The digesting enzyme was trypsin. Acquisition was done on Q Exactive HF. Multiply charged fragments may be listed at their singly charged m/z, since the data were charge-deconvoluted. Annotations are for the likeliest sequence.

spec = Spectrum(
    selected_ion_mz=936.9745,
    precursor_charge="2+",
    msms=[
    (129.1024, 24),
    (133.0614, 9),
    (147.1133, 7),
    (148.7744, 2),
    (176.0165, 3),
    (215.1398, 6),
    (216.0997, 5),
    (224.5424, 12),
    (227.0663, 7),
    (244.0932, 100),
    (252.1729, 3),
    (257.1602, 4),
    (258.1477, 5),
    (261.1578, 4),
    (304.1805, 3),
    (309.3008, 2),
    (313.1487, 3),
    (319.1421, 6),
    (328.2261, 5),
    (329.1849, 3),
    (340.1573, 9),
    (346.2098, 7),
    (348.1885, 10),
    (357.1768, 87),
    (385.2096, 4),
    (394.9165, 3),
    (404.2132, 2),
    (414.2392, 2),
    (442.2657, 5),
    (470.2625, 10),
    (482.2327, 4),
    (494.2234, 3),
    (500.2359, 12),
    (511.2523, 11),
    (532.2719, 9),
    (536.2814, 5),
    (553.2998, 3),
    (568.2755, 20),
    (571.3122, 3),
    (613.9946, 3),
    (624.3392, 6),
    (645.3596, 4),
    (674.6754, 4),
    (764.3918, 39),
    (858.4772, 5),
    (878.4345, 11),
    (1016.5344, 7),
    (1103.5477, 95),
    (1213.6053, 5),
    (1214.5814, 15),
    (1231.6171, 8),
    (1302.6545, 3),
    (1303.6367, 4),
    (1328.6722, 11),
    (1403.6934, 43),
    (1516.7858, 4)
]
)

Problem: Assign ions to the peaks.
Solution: 147.1133 [y1], 261.1578 [y2], 348.1885 [y3], 511.2523 [y4], 568.2755 [y5], 764.3918 [y7], 878.4345 [y8], 1103.5477 [y10], 1231.6171 [y11], 1302.6545 [y12], 1403.6934 [y13], 1516.7858 [y14], 244.0932 [b2], 357.1768 [b3], 470.2625 [b4], 571.3122 [b5], 129.1024 [y1-H2O], 494.2234 [y4-NH3], 1213.6053 [y11-H2O], 1214.5814 [y11-NH3], 227.0663 [b2-NH3], 553.2998 [b5-H2O], 624.3392 [b6-H2O], 216.0997 [a2], 329.1849 [a3], 442.2657 [a4], 215.1398 [int IT], 328.2261 [int LIT], 414.2392 [int ITAQ], 536.2814 [int PQNPV]

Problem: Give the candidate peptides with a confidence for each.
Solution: DQLITAQPQNPVGYSNK (very high, 99%)

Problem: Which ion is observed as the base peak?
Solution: At m/z 244.0932: b2, corresponding to the first 2 residues (DQ), charge 1+.

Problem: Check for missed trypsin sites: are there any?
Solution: None were missed.

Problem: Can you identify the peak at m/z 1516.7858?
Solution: m/z 1516.7858 is identified as y14, representing the last 14 residues (ITAQPQNPVGYSNK), charge 1+.